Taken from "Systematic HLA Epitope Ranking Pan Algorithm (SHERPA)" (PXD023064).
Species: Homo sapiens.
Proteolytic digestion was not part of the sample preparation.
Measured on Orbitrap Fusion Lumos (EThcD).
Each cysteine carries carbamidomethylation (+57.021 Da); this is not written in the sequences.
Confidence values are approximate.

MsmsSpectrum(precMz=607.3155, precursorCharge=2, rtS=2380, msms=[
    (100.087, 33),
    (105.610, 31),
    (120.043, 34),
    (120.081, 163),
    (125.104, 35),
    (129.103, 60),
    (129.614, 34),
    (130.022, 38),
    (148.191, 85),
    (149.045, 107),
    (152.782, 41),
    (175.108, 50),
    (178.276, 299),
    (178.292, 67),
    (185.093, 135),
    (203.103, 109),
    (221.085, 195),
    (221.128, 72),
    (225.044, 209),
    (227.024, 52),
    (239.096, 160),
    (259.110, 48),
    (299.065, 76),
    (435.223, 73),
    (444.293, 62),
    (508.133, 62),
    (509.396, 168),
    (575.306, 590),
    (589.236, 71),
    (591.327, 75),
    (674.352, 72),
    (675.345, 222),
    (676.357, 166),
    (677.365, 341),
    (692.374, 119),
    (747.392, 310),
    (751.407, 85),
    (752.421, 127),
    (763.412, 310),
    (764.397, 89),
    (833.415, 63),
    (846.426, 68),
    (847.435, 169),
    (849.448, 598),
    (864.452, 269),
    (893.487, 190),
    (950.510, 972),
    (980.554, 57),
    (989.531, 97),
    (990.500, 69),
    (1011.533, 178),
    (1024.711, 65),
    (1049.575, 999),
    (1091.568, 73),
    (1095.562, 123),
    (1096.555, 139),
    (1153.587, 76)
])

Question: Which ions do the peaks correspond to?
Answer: 435.223 = y4; 591.327 = y5; 692.374 = y6; 763.412 = y7; 864.452 = y8; 1011.533 = y9; 575.306 = z5; 676.357 = z6; 747.392 = z7; 1096.555 = z10; 203.103 = b2; 893.487 = c8; 950.510 = c9; 1049.575 = c10; 675.345 = y6-NH3; 847.435 = y8-NH3; 1095.562 = y10-NH3; 677.365 = z6+H; 849.448 = z8+H; 185.093 = b2-H2O; 175.108 = a2; 120.081 = Imm-F

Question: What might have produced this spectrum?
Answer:
- TTFTATRPGVY 0.99